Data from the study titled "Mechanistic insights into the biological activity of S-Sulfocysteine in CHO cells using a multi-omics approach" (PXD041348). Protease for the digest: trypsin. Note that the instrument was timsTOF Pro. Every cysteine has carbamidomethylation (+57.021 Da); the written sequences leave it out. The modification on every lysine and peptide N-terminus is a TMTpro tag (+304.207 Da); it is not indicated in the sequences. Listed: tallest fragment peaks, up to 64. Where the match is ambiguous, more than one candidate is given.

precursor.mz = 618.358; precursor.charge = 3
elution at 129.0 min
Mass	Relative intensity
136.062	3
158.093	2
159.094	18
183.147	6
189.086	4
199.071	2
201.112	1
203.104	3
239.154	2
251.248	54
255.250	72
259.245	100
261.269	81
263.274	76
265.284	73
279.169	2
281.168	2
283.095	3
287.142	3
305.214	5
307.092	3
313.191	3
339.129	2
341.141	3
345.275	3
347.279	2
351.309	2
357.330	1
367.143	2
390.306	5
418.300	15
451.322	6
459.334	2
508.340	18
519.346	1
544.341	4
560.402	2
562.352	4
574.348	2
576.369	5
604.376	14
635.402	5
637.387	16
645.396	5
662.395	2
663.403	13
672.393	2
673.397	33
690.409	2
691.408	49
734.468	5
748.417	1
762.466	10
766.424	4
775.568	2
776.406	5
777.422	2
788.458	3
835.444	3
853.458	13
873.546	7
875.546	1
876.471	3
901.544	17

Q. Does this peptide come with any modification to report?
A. No modification to report.

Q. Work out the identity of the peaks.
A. 451.322 -> y1 +K, 508.340 -> y2 +G, 637.387 -> y3 +E, 766.424 -> y4 +E, 853.458 -> y5 +S, 418.300 -> b1 +I, 604.376 -> b2 +W, 691.408 -> b3 +S, 788.458 -> b4 +P, 901.544 -> b5 +L, 748.417 -> y4-H2O, 835.444 -> y5-H2O, 673.397 -> b3-H2O, 390.306 -> a1, 873.546 -> a5, 159.094 -> W immonium, 305.214 -> intact tag

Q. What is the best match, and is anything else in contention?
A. IWSPLVSEEGK (prob. 0.99)